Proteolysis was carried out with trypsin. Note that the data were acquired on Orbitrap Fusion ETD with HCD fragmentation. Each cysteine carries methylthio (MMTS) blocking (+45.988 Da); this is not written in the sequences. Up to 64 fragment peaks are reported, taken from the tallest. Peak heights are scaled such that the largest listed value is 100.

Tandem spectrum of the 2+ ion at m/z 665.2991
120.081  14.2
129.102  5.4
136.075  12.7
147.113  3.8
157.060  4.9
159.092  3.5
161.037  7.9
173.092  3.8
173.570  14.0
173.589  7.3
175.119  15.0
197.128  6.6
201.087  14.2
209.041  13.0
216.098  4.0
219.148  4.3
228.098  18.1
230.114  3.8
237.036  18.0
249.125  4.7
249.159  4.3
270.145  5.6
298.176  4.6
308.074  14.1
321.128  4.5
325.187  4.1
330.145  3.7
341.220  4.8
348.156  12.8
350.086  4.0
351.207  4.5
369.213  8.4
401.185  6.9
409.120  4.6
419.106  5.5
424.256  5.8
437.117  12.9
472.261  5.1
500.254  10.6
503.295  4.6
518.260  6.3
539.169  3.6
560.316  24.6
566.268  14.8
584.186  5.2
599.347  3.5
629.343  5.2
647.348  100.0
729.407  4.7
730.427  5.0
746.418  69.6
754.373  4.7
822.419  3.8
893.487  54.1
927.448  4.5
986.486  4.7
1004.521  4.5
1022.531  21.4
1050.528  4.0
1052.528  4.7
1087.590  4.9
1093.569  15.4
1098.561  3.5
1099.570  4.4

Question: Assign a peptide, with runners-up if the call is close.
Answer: SCAEFVSGSQLR
Estimated probability: 0.99

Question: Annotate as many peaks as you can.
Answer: 175.12 y1, 503.30 y4, 560.32 y5, 647.35 y6, 746.42 y7, 893.49 y8, 1022.53 y9, 1093.57 y10, 237.04 b2, 308.07 b3, 437.12 b4, 584.19 b5, 629.34 y6-H2O, 1004.52 y9-H2O, 419.11 b4-H2O, 209.04 a2, 409.12 a4, 173.09 internal-AE-CO, 201.09 internal-AE, 216.10 internal-SQ, 330.15 internal-AEF-H2O, 348.16 internal-AEF, 350.09 internal-CAE, 120.08 immonium F

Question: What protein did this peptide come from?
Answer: ATP synthase peripheral stalk subunit d, mitochondrial (Atp5pd, Q9DCX2), residues 100 to 111.